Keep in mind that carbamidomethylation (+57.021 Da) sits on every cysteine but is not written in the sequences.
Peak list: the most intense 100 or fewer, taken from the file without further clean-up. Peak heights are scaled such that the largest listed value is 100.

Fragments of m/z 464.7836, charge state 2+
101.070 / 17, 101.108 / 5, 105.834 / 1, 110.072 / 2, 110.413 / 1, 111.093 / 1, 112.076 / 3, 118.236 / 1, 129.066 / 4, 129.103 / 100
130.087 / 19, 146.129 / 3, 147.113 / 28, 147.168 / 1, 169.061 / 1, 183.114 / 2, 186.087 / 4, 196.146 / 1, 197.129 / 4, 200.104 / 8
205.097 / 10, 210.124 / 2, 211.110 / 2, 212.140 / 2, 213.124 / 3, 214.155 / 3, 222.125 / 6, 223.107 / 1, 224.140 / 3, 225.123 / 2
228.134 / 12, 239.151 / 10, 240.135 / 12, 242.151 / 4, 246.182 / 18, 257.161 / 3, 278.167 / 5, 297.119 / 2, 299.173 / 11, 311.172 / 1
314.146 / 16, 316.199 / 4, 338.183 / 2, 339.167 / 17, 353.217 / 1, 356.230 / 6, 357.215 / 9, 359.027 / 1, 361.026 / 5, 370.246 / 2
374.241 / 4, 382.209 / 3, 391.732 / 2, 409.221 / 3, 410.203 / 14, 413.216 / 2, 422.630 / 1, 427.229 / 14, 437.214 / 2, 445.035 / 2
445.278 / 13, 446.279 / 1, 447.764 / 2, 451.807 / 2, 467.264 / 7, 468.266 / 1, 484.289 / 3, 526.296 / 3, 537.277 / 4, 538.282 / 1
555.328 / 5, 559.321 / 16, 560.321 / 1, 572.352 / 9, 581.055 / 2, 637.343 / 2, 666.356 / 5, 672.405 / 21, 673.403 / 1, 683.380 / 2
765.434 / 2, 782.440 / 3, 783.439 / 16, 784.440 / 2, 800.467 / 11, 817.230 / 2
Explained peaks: 147.113 y1 +K, 246.182 y2 +V, 374.241 y3 +Q, 445.278 y4 +A, 559.321 y5 +N, 672.405 y6 +L, 800.467 y7 +Q, 257.161 b2 +KQ, 370.246 b3 +L, 484.289 b4 +N, 555.328 b5 +A, 278.167 b5(2+), 683.380 b6 +Q, 391.732 b7(2+) +V, 129.103 y1-H2O, 130.087 y1-NH3, 356.230 y3-H2O, 357.215 y3-NH3, 783.439 y7-NH3, 239.151 b2-H2O, 240.135 b2-NH3, 353.217 b3-NH3, 467.264 b4-NH3, 666.356 b6-NH3, 765.434 b7-NH3, 101.108 a1, 299.173 LNA internal, 314.146 NAQ internal, 413.216 NAQV internal, 427.229 QLNA internal, 101.070 immonium Q, 446.279 y4 13C, 468.266 b4-NH3 13C, 560.321 y5 13C, 673.403 y6 13C, 784.440 y7-NH3 13C
Call: KQLNAQVK
Probability: 0.99
Calculated monoisotopic mass: 927.5502 Da
Precursor error: +2.7 ppm
Explained intensity: 69%
Backbone bonds with an ion: 7 of 7
Neutral mass: 927.553 Da
Residues whose order the peaks leave open: none

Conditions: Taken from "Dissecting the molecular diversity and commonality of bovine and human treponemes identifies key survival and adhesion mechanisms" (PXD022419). Experimental condition: material: cell pellet. Protein digestion was performed with trypsin. MS instrument: Q Exactive.